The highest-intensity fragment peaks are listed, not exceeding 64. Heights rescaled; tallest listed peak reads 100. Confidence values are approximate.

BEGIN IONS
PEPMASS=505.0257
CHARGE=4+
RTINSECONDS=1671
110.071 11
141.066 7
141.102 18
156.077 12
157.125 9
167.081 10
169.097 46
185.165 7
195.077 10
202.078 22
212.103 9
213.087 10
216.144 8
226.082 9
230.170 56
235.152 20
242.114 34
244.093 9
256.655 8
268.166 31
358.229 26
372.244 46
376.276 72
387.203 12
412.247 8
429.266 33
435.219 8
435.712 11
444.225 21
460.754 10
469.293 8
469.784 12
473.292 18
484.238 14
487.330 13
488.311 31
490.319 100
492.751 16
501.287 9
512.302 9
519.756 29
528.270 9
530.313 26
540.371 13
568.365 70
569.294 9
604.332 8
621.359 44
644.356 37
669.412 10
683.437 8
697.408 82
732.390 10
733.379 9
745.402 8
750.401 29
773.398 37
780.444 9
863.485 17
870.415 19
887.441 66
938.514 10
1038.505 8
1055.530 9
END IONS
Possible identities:
1. (+229.16)-QATNENPAVIEMNK(+229.16) (confidence 99%)
Modifications: a TMT 6/10/11-plex tag on the N-terminus and a TMT 6/10/11-plex tag on K14
Formula: C80[13C]8H147N21[15N]2O28S
Monoisotopic mass: 2016.0716 Da
Error: +1.1 ppm
Protein match: non-specific protein-tyrosine kinase (EU348_16755, A0A411DQV5)
Residues: 372-385
Observed mass: 2016.074 Da
Peaks accounted for: 376.276 = y1, 490.319 = y2, 621.359 = y3, 750.401 = y4, 863.485 = y5, 358.229 = b1, 429.266 = b2, 530.313 = b3, 644.356 = b4, 773.398 = b5, 887.441 = b6, 1055.530 = b8, 473.292 = y2-NH3, 604.332 = y3-NH3, 732.390 = y4-H2O, 733.379 = y4-NH3, 512.302 = b3-H2O, 870.415 = b6-NH3, 1038.505 = b8-NH3, 745.402 = a5, 141.102 = int. PA-CO, 169.097 = int. PA, 212.103 = int. NP, 226.082 = int. NE-H2O, 244.093 = int. NE, 268.166 = int. PAV, 230.170 = whole tag

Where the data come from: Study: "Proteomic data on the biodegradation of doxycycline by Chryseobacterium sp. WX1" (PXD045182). The sample analysed here came from Chryseobacterium sp. P567. The sample: strain: WX1; material: cells; time: 24 h; medium: doxycycline degradation medium. Digestion of the proteins employed trypsin. Spectra were recorded on Orbitrap Exploris 480 using HCD fragmentation.